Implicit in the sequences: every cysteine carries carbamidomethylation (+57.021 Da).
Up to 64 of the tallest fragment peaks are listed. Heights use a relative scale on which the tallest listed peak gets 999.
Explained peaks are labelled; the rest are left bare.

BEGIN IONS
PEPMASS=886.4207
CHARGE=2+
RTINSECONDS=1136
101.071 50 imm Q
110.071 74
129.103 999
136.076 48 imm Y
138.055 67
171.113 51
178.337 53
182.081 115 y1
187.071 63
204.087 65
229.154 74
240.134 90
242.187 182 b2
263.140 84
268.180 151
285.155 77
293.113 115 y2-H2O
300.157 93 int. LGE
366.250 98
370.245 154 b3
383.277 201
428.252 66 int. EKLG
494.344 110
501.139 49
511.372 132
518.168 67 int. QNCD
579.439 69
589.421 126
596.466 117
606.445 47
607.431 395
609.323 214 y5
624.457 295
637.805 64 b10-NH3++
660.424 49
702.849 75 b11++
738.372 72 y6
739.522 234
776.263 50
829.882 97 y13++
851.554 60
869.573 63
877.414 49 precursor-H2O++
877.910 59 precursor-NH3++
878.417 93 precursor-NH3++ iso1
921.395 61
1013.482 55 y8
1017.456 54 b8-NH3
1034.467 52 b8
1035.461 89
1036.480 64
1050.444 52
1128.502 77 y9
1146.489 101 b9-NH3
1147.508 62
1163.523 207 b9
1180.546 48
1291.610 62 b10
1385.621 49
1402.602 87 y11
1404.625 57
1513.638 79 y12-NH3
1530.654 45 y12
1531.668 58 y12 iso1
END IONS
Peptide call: IKQNCDQFEKLGEY, probability 0.99
Mass error: +1.2 ppm | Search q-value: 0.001 | Protein: Albumin (ALB, P02769) | Order not shown by the fragments: N4-C5, Q7-F8, G12-E13

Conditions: Sample origin: Homo sapiens. Sample conditions: material: sperm; extract: acid-extracted protamines, gel bands of protamine 1 and 2. The proteins underwent chymotrypsin digestion. The instrument used was Orbitrap Fusion Lumos.